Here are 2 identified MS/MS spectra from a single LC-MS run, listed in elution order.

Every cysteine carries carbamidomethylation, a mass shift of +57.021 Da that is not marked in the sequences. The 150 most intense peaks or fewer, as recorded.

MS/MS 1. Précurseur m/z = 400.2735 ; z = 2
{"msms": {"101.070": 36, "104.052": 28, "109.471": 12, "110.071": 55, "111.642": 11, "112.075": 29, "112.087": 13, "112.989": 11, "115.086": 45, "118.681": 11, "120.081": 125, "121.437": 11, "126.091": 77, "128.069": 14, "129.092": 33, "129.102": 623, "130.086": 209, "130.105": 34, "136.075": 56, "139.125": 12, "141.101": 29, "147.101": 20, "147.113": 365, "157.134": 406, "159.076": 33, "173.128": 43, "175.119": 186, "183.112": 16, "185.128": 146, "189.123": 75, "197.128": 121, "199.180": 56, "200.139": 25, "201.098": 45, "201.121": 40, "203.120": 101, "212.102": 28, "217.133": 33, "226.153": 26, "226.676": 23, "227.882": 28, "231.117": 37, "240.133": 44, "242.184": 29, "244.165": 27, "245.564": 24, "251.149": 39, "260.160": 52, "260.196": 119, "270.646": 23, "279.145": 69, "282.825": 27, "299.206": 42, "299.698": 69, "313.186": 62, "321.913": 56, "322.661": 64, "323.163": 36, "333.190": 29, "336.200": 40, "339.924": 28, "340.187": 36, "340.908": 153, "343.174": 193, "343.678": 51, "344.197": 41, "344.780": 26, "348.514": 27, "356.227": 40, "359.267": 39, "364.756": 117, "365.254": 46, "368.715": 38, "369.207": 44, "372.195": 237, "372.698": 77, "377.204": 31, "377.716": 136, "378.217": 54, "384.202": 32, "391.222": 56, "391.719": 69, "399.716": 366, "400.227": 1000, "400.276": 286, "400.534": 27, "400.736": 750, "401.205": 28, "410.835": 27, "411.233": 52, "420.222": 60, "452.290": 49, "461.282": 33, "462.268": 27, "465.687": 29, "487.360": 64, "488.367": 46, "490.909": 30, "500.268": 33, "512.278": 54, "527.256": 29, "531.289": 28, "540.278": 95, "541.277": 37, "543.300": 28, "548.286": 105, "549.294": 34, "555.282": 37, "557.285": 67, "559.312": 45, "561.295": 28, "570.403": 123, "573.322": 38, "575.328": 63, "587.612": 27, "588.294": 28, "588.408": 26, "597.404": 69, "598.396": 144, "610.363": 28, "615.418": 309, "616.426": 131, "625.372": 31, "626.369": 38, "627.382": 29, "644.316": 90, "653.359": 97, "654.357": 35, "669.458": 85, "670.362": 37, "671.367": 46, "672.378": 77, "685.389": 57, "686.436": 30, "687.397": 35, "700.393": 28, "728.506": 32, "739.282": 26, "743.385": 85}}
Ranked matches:
1. ALQKVLK (very strong)
Fragment matches: Q immonium (101.070) | y1-H2O (129.102) | y1-NH3 (130.086) | y1-H2O isotope (130.105) | y1 (147.113) | a2 (157.134) | b2 (185.128) | y2 (260.196) | y5-NH3++ (299.698) | b3 (313.186) | internal-QKV (356.227) | y3 (359.267) | y6++ (364.756) | y6++ isotope (365.254) | precursor++ (400.276) | y4 (487.360) | y5-NH3 (598.396) | y5 (615.418) | y5 isotope (616.426) | y6 (728.506)

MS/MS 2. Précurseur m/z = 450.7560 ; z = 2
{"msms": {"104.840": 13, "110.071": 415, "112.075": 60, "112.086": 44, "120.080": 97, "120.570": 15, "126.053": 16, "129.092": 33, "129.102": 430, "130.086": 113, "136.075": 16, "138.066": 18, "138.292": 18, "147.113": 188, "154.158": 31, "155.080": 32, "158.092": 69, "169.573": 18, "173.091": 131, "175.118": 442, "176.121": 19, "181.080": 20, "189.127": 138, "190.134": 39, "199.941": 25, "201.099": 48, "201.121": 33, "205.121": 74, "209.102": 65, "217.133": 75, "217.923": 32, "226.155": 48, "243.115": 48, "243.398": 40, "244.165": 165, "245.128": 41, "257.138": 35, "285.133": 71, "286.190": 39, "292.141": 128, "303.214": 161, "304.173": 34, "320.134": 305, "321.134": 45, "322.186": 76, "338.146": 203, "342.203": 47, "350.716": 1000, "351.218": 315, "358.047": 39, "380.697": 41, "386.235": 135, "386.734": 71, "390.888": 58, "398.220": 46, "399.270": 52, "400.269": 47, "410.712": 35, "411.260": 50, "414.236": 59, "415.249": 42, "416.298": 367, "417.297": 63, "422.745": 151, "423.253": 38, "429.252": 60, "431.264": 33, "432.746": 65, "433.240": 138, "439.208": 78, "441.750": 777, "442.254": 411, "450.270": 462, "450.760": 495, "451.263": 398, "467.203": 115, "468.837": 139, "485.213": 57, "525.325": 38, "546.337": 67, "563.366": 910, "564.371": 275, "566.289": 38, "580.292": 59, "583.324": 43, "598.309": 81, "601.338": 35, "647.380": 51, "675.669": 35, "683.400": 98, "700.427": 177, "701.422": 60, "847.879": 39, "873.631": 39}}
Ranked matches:
1. EAHFIKR (very strong)
Fragment matches: H immonium (110.071) | R-NH3 immonium (112.086) | F immonium (120.080) | y1-NH3 (158.092) | a2 (173.091) | y1 (175.118) | y1 isotope (176.121) | internal-AH (209.102) | internal-HF-CO (257.138) | internal-HF (285.133) | y2-NH3 (286.190) | y2 (303.214) | b3-H2O (320.134) | b3 (338.146) | y5-NH3++ (342.203) | y5++ (350.716) | y5++ isotope (351.218) | y6++ (386.235) | y6++ isotope (386.734) | internal-HFI (398.220) | y3-NH3 (399.270) | y3 (416.298) | y3 isotope (417.297) | precursor-H2O++ (441.750) | precursor-H2O++ isotope (442.254) | b4-H2O (467.203) | b4 (485.213) | y4-NH3 (546.337) | y4 (563.366) | y4 isotope (564.371) | b5-H2O (580.292) | y5-NH3 (683.400) | y5 (700.427)

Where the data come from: Conditions of this sample: run type: standard. Dissociation method: HCD. Material: synthetic peptides.